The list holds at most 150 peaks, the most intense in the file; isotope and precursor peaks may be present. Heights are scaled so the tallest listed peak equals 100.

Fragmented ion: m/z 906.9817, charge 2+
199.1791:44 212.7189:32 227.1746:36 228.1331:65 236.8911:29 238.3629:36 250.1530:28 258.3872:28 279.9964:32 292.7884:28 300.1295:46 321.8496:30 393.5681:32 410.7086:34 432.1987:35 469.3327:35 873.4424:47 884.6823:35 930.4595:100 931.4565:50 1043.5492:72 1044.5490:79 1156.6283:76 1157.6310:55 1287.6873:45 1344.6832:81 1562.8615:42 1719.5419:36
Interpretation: LINQGMILGTTAYVYR, 0.90
Chemical formula: C82H133N21O23S
Mass error: -6.4 ppm
Explained intensity: 62%
Backbone bonds with an ion: 7 of 15
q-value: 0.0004
Protein's organism: Flavobacterium johnsoniae
Measured neutral mass: 1811.949 Da
What each peak is: a2 199.1791; b2 227.1746; int. IN 228.1331; int. NQG 300.1295; y7 873.4424; y8 930.4595; y8 iso1 931.4565; y9 1043.5492; y9 iso1 1044.5490; y10 1156.6283; y10 iso1 1157.6310; y11 1287.6873; y12 1344.6832

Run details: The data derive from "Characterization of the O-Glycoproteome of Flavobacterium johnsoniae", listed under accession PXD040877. Species of origin: Flavobacterium johnsoniae UW101. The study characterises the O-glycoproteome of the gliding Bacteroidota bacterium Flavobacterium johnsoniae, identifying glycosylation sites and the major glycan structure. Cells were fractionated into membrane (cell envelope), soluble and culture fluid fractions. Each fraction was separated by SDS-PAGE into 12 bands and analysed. Recorded for this sample: strain: UW101; material: soluble fraction; extract: SDS-PAGE gel bands, trypsin digest. Protein cleavage by trypsin. Instrument of acquisition: Orbitrap Fusion Lumos.